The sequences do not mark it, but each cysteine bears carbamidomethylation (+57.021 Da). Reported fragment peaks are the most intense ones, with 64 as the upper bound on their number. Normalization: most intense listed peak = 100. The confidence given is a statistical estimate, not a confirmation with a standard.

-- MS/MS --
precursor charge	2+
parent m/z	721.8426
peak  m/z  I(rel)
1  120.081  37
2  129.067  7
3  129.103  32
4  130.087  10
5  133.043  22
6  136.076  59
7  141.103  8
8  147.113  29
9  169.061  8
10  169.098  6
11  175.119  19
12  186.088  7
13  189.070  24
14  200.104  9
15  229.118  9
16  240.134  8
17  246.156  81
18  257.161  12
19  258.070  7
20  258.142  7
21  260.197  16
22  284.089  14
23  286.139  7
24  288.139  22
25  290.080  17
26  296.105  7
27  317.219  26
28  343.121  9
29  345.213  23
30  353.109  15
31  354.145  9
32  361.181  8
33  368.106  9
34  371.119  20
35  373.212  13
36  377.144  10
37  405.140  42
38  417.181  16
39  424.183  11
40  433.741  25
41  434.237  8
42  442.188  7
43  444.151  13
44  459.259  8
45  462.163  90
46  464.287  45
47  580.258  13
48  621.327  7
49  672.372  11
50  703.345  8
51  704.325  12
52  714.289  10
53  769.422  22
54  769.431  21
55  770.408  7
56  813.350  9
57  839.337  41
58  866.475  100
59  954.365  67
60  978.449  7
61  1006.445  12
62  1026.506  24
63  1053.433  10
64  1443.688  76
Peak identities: y1 +R 175.119, y2 +A 246.156, y3 +N[Deamidated] 361.181, y6 +PLT 672.372, y7 +P 769.422, y8 +P 866.475, y8++ 433.741, y9 +C 1026.506, b2 +MG 189.070, b3 +V 288.139, b4 +E 417.181, int GVE 286.139, int PPPLTN[Deamidated] 621.327, immonium C(cam) 133.043
Putative peptide: MGVECPPPLTN[Deamidated]AR - 0.99
Modified residues: deamidation on N11
Precursor mass error: +0.9 ppm
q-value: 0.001
Protein's organism: Sordaria macrospora
Neutral mass: 1441.671 Da

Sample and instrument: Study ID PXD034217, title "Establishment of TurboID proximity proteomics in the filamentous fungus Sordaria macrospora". Sample origin: Sordaria macrospora. Sample conditions: material: mycelium; medium: Sordaria Westergaard's medium with 50 nM biotin and 40 mg/L arginine; time: 4 days growth; treatment: biotin boost 10 µM, 30 min; extract: biotin affinity purification (Strep-Tactin). Protease for the digest: trypsin. Recorded on Q Exactive HF. Processing: isotope clusters collapsed and converted to charge 1; other peaks left as measured.